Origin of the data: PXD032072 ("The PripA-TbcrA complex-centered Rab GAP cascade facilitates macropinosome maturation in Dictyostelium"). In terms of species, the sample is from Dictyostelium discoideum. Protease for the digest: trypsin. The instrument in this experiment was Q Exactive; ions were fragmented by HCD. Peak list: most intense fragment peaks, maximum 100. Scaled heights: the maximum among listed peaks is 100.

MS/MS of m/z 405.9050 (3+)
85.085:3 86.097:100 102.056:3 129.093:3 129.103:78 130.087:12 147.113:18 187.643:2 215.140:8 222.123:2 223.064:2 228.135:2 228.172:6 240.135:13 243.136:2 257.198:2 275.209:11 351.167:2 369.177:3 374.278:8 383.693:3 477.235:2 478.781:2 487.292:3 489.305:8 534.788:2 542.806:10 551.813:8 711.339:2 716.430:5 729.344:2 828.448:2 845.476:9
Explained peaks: 147.113 [y1 +K], 275.209 [y2 +K], 374.278 [y3 +V], 187.643 [y3++], 489.305 [y4 +D], 716.430 [y6 +NL], 845.476 [y7 +E], 487.292 [y8++ +K], 551.813 [y9++ +E], 243.136 [b2 +IE], 129.103 [y1-H2O], 130.087 [y1-NH3], 257.198 [y2-H2O], 828.448 [y7-NH3], 478.781 [y8-NH3++], 542.806 [y9-H2O++], 215.140 [a2], 228.135 [int(NL)], 228.172 [int(VK)], 86.097 [immonium L/I], 102.056 [immonium E]
Shortlist: {"IEKENLDVKK": "99%"}
Modifications: none; Molecular formula: C53H94N14O18; Mass error: +5.0 ppm; Intensity explained: 89%; Backbone bonds with an ion: 8 of 9; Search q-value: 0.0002; Protein: PH domain-containing protein DDB_G0275795 (DDB_G0275795, Q1ZXL0); Location: 746-755